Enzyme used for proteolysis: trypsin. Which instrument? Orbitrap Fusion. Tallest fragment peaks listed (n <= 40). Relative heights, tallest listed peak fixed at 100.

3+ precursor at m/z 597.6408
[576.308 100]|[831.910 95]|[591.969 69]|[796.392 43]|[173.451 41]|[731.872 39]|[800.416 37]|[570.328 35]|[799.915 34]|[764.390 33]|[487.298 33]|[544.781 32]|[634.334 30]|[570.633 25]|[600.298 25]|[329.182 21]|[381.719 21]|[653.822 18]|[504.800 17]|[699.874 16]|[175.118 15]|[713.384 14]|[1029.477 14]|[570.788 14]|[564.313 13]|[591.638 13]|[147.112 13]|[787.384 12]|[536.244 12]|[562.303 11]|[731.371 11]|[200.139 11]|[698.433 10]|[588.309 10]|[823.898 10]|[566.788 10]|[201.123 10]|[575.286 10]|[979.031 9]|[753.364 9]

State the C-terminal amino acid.
Arginine, symbol R.

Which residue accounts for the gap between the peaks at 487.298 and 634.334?
They sit 147.036 apart, and that matches methionine (M) with oxidation (residue mass 147.035).

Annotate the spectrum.
m/z 175.118: y1
m/z 200.139: b2
m/z 201.123: LS internal
m/z 329.182: b3
m/z 381.719: y6 2+
m/z 487.298: y4
m/z 570.788: b11-NH3 2+
m/z 576.308: prec-CH4SO 3+
m/z 591.638: prec-H2O 3+
m/z 591.969: prec-NH3 3+
m/z 600.298: b6
m/z 634.334: y5
m/z 653.822: y11 2+
m/z 698.433: y6-CH4SO
m/z 699.874: y13-CH4SO 2+
m/z 713.384: b7
m/z 731.872: y13 2+
m/z 764.390: y14-CH4SO 2+
m/z 787.384: y14-H2O 2+
m/z 796.392: y14 2+
m/z 799.915: y15-CH4SO 2+
m/z 800.416: b8
m/z 831.910: y15 2+
m/z 1029.477: b10

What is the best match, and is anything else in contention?
1. KAEGVDLSNDKM(+15.99)ALQR, probability 0.99